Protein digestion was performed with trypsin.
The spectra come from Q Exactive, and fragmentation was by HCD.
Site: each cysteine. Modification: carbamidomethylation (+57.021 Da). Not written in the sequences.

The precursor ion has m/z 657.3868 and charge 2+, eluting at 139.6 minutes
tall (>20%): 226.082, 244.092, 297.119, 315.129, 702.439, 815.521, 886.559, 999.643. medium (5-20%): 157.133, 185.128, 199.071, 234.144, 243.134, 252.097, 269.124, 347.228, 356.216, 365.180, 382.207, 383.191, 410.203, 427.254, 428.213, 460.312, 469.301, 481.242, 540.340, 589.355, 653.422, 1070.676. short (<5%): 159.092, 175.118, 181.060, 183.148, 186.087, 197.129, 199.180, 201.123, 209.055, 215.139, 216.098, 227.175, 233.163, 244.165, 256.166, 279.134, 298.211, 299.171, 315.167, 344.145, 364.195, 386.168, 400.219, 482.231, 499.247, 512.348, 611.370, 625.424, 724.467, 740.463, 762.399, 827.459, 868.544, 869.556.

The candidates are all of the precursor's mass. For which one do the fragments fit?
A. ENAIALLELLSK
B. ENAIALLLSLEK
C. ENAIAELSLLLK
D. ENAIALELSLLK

ENAIALLELLSK, option A. Match counts for b and y ions: 13 for A, 10 for B, 8 for C and 10 for D.

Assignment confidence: confident
Assignments:
157.133: internal-AI-CO
185.128: internal-AI
186.087: internal-NA
199.180: internal-LL-CO
201.123: internal-LS
215.139: internal-LE-CO
216.098: a2+
226.082: b2-H2O+
227.175: internal-LL
234.144: y2+
243.134: internal-LE
244.092: b2+
256.166: internal-AIA
297.119: b3-H2O+
298.211: internal-IAL
299.171: internal-NAI
315.129: b3+
347.228: y3+
356.216: internal-LLE
400.219: a4+
410.203: b4-H2O+
427.254: internal-ALLE
428.213: b4+
460.312: y4+
469.301: internal-LLEL
481.242: b5-H2O+
499.247: b5+
589.355: y5+
702.439: y6+
815.521: y7+
868.544: y8-H2O+
886.559: y8+
999.643: y9+
1070.676: y10+